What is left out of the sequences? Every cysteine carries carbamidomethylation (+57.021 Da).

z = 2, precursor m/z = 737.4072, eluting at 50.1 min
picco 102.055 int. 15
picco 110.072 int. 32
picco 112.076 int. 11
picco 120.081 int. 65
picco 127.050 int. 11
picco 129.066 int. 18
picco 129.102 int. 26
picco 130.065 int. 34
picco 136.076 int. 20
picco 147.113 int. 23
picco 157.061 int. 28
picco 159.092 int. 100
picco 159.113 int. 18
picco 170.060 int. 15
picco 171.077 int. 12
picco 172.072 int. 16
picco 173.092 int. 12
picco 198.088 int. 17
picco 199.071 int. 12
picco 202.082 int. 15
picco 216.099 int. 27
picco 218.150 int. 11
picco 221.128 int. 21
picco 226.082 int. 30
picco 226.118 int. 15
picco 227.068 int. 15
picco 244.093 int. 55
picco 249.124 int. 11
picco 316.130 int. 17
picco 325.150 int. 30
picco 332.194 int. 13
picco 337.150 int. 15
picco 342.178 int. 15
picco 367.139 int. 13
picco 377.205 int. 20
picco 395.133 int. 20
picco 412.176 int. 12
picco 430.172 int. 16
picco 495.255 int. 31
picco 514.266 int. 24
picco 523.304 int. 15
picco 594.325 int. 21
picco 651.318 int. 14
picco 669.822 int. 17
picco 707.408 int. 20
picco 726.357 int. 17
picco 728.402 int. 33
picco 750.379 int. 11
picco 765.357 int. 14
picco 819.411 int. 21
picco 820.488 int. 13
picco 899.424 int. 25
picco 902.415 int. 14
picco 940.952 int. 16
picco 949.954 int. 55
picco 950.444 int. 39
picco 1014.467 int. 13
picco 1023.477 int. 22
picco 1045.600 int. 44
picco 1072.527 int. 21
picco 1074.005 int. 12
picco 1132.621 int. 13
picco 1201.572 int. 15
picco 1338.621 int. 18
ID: QGK(fo)SPQLLVYNAK (medium, 75%); alternatively (fo)-QGKSPQLLVYNAK (very low, 15%)
Observed mass: 1472.800 Da
Assigned peaks under the best match: y9 at 1045.60; prec-18^2+ at 728.40; y4 at 495.26; b3-17 at 325.15; y1-18 at 129.10; y1 at 147.11; y5 at 594.33; y6 at 707.41; immonium Y at 136.08; b3 at 342.18; y9^2+ at 523.30; y3 at 332.19; y7 at 820.49; y2 at 218.15; b7-17 at 750.38

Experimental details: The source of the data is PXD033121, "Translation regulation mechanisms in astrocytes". Taxonomy: Mus musculus. Proteins were subjected to digestion with trypsin. Precursors were fragmented using HCD; instrument: Q Exactive HF.